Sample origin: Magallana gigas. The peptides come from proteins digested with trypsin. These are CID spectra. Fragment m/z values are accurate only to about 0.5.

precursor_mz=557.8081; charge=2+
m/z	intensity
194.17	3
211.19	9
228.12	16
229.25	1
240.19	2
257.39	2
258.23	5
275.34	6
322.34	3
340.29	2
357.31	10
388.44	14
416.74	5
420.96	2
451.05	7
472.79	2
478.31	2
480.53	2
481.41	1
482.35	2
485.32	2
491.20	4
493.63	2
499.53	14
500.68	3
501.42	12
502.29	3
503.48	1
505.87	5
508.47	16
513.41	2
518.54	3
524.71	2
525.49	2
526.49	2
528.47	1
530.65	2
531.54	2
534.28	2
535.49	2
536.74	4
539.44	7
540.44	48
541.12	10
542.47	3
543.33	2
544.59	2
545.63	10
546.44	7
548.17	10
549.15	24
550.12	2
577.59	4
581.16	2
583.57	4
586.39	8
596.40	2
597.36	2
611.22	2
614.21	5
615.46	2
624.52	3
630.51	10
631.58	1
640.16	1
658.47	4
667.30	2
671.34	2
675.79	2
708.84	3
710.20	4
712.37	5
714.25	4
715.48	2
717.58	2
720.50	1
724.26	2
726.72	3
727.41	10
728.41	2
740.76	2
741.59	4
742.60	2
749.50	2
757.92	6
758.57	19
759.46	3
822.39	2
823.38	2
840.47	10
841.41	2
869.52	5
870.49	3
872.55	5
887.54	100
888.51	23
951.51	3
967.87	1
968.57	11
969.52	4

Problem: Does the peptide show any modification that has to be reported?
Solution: None.

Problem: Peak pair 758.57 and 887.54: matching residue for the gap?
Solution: It works out to 128.97, which fits glutamate (E) (residue mass 129.04).

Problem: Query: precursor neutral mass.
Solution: Subtract 1.00728 from the m/z and multiply the result by 2: 1113.602 Da.

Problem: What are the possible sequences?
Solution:
1. VQEQELLQK (99%)

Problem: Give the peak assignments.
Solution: 887.54 y7; 549.15 p-H2O++; 888.51 y7 iso1; 758.57 y6; 508.47 y8++; 228.12 b2; 499.53 y8-H2O++; 388.44 y3; 501.42 y4; 968.57 b8; 357.31 b3; 840.47 b7; 630.51 y5; 727.41 b6; 211.19 b2-NH3; 275.34 y2; 869.52 y7-H2O; 258.23 y2-NH3; 614.21 b5; 969.52 b8 iso1; 502.29 y4 iso1; 759.46 y6 iso1; 951.51 b8-NH3; 728.41 b6 iso1; 485.32 b4; 597.36 b5-NH3; 841.41 b7 iso1; 631.58 y5 iso1

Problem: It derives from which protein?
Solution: MICOS complex subunit MIC60 (A0A8W8IMY3), residues 441 to 449; the same sequence is also encoded elsewhere (other genes: 4).

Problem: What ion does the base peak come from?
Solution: m/z: 887.54 | Ion: y7 | Description: the last 7 residues (EQELLQK), charge 1+

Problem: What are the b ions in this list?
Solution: b2, b3, b4, b5, b6, b7 and b8.